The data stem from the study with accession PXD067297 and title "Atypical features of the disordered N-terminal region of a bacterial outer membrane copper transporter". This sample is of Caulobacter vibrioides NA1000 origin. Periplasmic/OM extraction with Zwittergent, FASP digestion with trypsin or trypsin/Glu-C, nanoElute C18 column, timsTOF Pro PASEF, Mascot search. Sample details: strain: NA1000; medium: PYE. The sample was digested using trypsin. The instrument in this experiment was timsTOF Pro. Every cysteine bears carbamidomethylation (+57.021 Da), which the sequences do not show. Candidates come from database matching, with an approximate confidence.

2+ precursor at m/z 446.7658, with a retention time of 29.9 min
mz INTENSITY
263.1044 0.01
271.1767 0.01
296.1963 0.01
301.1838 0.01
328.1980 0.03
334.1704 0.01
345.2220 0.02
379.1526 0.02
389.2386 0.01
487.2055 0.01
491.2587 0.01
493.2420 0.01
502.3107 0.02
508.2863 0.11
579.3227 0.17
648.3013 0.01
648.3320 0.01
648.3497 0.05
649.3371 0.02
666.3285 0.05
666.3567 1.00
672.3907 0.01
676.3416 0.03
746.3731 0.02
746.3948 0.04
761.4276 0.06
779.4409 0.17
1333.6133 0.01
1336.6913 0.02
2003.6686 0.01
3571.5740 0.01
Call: LLSAYGIR
Confidence: very strong
PTMs: none | Chemical formula: C41H69N11O11 | Mass error: -0.8 ppm | Explained intensity: 83% | Backbone bonds with an ion: 5 of 7 | Organism: Caulobacter vibrioides | Measured neutral mass: 891.517 Da
Peak assignments: y2-NH3 271.1767; b3-H2O 296.1963; y3-NH3 328.1980; y3 345.2220; y4-NH3 491.2587; y4 508.2863; y5 579.3227; y6-H2O 648.3497; y6-NH3 649.3371; y6 666.3567; y7-H2O 761.4276; y7 779.4409